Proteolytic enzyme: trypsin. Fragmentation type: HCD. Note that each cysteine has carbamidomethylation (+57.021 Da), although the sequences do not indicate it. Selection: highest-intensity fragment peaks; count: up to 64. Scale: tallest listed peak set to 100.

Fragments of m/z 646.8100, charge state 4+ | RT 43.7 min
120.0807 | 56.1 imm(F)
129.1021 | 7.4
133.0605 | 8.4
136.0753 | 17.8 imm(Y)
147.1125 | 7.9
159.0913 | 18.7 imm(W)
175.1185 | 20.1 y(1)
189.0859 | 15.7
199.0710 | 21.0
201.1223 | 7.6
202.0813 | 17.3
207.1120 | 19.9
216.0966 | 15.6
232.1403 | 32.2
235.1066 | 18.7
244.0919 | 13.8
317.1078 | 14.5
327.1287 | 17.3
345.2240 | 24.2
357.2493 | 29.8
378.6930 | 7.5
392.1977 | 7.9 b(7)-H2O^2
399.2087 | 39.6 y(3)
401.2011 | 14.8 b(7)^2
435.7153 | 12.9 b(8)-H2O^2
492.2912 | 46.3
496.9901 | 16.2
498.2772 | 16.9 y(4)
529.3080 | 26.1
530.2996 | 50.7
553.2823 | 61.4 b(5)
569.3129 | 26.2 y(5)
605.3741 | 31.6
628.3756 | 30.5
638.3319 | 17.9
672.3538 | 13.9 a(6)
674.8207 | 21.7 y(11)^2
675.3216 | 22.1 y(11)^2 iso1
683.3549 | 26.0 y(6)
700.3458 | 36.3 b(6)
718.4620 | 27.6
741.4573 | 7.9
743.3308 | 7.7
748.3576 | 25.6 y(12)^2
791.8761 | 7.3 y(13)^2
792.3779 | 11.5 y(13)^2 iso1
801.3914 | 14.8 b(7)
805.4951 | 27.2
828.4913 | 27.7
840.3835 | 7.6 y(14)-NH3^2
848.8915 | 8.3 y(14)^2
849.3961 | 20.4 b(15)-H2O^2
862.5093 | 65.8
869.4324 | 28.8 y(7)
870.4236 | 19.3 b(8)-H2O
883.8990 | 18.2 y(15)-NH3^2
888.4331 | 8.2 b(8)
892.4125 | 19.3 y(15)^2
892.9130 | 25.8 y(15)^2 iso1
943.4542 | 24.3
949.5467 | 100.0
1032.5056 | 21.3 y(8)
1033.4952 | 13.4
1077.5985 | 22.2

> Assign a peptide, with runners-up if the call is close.
RPNANFTSNSFTSQYWNAVSHR
Certainty: 90%
Alternatives: n/a

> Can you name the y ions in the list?
y1, y3, y4, y5, y6, y7, y8, y11, y12, y13, y14 and y15.

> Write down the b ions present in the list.
b5, b6, b7 and b8.

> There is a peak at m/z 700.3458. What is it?
Peak m/z 700.3458 -> b(6): the first 6 residues (RPNANF), charge 1+.